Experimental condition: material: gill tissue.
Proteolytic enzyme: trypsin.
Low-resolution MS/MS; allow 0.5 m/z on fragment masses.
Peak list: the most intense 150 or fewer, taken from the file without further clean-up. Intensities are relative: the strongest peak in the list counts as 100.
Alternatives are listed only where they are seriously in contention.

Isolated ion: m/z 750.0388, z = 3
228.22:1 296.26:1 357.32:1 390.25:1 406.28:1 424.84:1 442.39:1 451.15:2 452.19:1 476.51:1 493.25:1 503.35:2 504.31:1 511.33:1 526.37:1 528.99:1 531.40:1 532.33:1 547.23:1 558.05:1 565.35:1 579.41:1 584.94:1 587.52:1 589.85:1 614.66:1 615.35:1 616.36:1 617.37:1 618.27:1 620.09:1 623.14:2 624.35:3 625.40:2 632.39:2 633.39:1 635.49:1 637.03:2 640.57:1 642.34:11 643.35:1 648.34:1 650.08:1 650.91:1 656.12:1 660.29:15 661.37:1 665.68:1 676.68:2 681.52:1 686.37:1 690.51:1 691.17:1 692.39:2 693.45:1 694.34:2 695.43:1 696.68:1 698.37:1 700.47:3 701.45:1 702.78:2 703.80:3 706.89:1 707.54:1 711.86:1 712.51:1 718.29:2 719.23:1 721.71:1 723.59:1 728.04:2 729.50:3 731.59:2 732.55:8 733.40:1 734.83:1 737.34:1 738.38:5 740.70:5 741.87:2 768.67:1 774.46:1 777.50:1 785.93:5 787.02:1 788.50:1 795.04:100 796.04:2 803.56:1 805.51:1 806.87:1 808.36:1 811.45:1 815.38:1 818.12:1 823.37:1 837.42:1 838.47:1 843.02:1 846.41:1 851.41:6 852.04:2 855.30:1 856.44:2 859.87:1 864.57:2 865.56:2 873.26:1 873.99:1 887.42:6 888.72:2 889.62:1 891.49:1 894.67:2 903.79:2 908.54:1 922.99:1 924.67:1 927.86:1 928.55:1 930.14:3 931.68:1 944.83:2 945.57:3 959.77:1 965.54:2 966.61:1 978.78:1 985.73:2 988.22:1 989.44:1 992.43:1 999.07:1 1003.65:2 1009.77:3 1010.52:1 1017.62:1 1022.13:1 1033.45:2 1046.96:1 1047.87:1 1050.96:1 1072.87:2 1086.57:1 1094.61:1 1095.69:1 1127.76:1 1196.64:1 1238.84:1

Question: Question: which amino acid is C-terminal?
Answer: Lysine (K).

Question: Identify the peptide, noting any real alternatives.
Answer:
1) SGETTAIPVEM(+15.99)LNDTGIIEGGK [near certain, 99%]

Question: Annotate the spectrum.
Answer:
b7-H2O 642.34
b7-H2O iso1 643.35
b7 660.29
b7 iso1 661.37
y15-H2O^2+ 785.93
y15^2+ 795.04
y16^2+ 851.41
b17-H2O^2+ 864.57
b18^2+ 930.14

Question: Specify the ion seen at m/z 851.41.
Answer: The ion y16^2+ accounts for m/z 851.41: the last 16 residues (IPVEMLNDTGIIEGGK), charge 2+.

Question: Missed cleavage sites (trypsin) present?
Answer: No missed sites.

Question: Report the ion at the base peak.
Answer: The ion y15^2+ accounts for m/z 795.04: the last 15 residues (PVEMLNDTGIIEGGK), charge 2+.